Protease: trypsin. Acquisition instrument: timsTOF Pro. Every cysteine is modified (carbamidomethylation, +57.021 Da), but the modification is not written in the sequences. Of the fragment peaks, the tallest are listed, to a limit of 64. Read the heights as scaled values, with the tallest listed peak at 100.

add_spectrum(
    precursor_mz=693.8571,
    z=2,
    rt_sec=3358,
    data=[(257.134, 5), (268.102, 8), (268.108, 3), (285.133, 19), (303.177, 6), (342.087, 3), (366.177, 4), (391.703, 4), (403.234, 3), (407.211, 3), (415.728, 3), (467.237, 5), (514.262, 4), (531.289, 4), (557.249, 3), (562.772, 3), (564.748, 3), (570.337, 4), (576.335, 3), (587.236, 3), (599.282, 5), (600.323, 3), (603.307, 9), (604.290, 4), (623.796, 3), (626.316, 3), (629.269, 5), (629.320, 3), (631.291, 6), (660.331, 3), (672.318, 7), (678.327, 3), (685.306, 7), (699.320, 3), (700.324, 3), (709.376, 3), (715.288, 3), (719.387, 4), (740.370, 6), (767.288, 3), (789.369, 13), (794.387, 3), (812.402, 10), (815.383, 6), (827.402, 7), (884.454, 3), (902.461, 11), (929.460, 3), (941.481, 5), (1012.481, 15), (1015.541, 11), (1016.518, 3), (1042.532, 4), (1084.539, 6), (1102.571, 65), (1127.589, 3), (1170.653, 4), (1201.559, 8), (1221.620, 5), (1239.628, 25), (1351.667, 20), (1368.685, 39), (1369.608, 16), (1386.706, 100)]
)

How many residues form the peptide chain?
12 residues in total.

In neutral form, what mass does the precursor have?
Evaluating 2 × (m/z − 1.00728) gives 1385.700 Da.

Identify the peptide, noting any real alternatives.
FHSLIQVDSGQR (confidence 99%)

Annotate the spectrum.
precursor = 1386.706, y10 = 1102.571, y11 = 1239.628, b2 = 285.133, y7 = 789.369, y8 = 902.461, y9 = 1015.541, b10 = 1084.539, y2 = 303.177, y11-H2O = 1221.620, b4-H2O = 467.237, a2 = 257.134, b9^2 = 514.262, b6-NH3 = 709.376, y8-H2O = 884.454

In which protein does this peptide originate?
G-protein coupled receptors family 3 profile domain-containing protein (A0A8C2C919, Cyprinus carpio), residues 401 to 412.

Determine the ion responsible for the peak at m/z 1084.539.
It is b10 at m/z 1084.539: the first 10 residues (FHSLIQVDSG), charge 1+.

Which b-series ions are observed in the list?
b2, b9 and b10.